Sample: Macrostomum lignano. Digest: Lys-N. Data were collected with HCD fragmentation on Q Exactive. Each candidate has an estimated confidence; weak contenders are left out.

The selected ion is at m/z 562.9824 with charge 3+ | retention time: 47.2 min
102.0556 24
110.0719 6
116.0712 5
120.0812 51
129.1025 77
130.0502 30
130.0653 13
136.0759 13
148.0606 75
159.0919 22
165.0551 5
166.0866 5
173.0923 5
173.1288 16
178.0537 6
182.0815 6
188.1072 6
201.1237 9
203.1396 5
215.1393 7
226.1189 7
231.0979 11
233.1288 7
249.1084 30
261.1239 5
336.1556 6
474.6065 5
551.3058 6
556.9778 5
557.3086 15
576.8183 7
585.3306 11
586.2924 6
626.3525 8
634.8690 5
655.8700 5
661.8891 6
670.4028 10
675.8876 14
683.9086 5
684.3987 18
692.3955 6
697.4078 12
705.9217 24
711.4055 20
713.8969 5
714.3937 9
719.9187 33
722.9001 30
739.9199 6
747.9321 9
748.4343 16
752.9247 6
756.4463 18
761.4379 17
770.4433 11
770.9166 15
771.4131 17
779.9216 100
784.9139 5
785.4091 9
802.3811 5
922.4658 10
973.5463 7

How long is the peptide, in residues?
It has 14 residues.

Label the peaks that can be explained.
148.0606: y1, 249.1084: y2, 973.5463: y8, 722.9001: y12²⁺, 779.9216: y13²⁺, 714.3937: b6, 585.3306: b9²⁺, 634.8690: b10²⁺, 684.3987: b11²⁺, 719.9187: b12²⁺, 770.4433: b13²⁺, 130.0502: y1-H2O, 231.0979: y2-H2O, 713.8969: y12-H2O²⁺, 770.9166: y13-H2O²⁺, 771.4131: y13-NH3²⁺, 226.1189: b2-NH3, 576.8183: b9-NH3²⁺, 626.3525: b10-NH3²⁺, 675.8876: b11-NH3²⁺, 711.4055: b12-NH3²⁺, 761.4379: b13-H2O²⁺, 556.9778: p-H2O³⁺, 557.3086: p-NH3³⁺, 173.0923: internal-AT, 173.1288: internal-SL-CO, 201.1237: internal-SL, 102.0556: imm. E, 159.0919: imm. W

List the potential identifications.
KNSLRDWLRVVATE, 99%

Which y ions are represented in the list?
y1, y2, y8, y12 and y13.

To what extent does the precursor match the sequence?
Using the theoretical m/z of 562.9810, one obtains an error of +2.4 ppm.

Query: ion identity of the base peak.
The peak at m/z 779.9216 is the ion y13²⁺, which here means the last 13 residues (NSLRDWLRVVATE), charge 2+.

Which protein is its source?
Large ribosomal subunit protein eL22 (BOX15_Mlig002252g2, A0A267DFX9), residues 96 to 109.